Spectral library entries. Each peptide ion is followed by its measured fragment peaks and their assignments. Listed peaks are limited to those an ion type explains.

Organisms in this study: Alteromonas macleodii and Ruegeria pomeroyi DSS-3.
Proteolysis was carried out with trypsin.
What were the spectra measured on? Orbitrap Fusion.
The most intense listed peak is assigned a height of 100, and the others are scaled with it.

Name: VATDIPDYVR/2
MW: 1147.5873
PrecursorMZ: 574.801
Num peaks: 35
155.081 2 internal-AT-H2O
158.092 2 y1-NH3
171.113 28 b2
173.092 3 internal-AT
175.119 13 y1
189.087 2 internal-TD-CO
199.071 3 internal-TD-H2O
201.123 4 internal-DI-CO
213.087 5 internal-PD
217.081 10 internal-TD
229.118 2 internal-DI
270.108 8 internal-ATD-H2O
272.159 3 b3
274.186 2 y2
288.119 9 internal-ATD
312.154 3 internal-TDI-H2O
316.166 4 y5-H2O^2
325.168 8 y5^2
330.165 4 internal-TDI
369.176 7 b4-H2O
376.149 6 internal-PDY
387.187 10 b4
401.203 3 internal-ATDI
437.250 28 y3
475.218 2 internal-PDYV
482.261 3 b5-H2O
516.263 3 y9-H2O^2
552.278 5 y4
632.303 6 y5-NH3
649.329 100 y5
762.413 32 y6
877.440 14 y7
978.488 24 y8
1031.511 3 y9-H2O
1049.524 9 y9
Match confidence: 99%

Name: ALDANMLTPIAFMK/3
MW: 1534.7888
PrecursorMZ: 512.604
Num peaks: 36
157.133 100 a2
158.092 17 internal-AN-CO
159.076 25 internal-DA-CO
183.149 60 internal-PI-CO
185.128 43 b2
186.087 17 internal-AN
187.071 18 internal-DA
187.144 18 internal-LT-CO
197.129 5 internal-LT-H2O
201.122 7 internal-LD-CO
211.144 29 internal-PI
215.139 15 internal-LT
219.112 14 internal-AF
229.118 7 internal-LD
246.090 11 internal-NM
278.152 37 y2
282.181 52 internal-PIA
300.155 25 b3
301.114 49 internal-DAN
317.126 14 internal-ANM
332.199 6 internal-IAF
353.702 25 y6^2
371.190 14 b4
383.228 13 internal-TPIA
425.221 27 y3
429.249 31 internal-PIAF
432.153 13 internal-DANM
485.233 18 b5
496.259 53 y4
560.289 6 internal-PIAFM
599.252 14 b6-NH3
609.342 15 y5
616.274 23 b6
706.396 81 y6
807.445 35 y7
902.521 6 y8-H2O
Match confidence: 99%

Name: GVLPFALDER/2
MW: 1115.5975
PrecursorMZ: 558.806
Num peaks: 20
157.097 21 b2
175.119 27 y1
183.149 13 internal-LP-CO
211.144 6 internal-LP
217.135 53 internal-PF-CO
227.066 5 internal-DE-H2O
229.118 9 internal-LD
245.076 7 internal-DE
245.129 23 internal-PF
270.181 7 b3
304.161 76 y2
316.165 15 internal-PFA
419.188 7 y3
424.219 32 y7^2
532.272 12 y4
603.309 48 y5
750.377 47 y6
830.406 4 y7-NH3
847.430 100 y7
960.513 6 y8
Match confidence: 99%

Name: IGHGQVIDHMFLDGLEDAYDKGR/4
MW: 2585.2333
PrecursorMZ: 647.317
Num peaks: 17
159.092 78 y4^3
175.119 62 y1
232.141 20 y2
308.170 17 b3
360.235 53 y3
475.263 39 y4
479.249 27 b9^2
562.268 18 y10^2
638.325 37 y5
665.838 18 b12-H2O^2
666.331 17 b12-NH3^2
709.359 35 y6
760.868 24 b14^2
761.369 26 b14^2 isotope
820.438 100 b8
824.388 32 y7
1123.541 16 y10
Match confidence: 99%